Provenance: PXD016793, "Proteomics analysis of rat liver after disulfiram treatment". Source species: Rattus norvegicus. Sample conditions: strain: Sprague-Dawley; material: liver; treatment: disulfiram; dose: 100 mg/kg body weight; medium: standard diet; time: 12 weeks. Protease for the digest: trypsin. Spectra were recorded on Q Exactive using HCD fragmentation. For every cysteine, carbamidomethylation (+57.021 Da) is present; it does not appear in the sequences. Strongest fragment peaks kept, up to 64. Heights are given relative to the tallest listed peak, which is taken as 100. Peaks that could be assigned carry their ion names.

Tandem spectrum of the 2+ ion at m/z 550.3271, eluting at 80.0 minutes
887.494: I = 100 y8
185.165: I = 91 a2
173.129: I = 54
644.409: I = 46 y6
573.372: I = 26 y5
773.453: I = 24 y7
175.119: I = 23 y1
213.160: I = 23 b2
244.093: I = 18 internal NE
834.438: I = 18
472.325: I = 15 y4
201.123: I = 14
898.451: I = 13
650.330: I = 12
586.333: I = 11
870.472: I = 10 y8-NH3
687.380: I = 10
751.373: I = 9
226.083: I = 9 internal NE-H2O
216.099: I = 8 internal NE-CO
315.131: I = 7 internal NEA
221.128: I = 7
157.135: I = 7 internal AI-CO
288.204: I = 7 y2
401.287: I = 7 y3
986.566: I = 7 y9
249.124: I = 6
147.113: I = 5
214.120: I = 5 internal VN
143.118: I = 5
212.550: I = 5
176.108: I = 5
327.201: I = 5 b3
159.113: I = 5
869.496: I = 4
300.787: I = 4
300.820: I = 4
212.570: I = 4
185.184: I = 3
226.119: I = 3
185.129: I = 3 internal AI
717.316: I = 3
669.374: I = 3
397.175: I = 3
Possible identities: {"LVNEATAIIR": "99%"}
Modifications: none | Elemental formula: C48H86N14O15 | Theoretical neutral mass: 1098.6397 Da | Share of listed intensity explained: 68% | Backbone bonds with an ion: 9 of 9 | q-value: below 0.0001 | Order taken from the database: none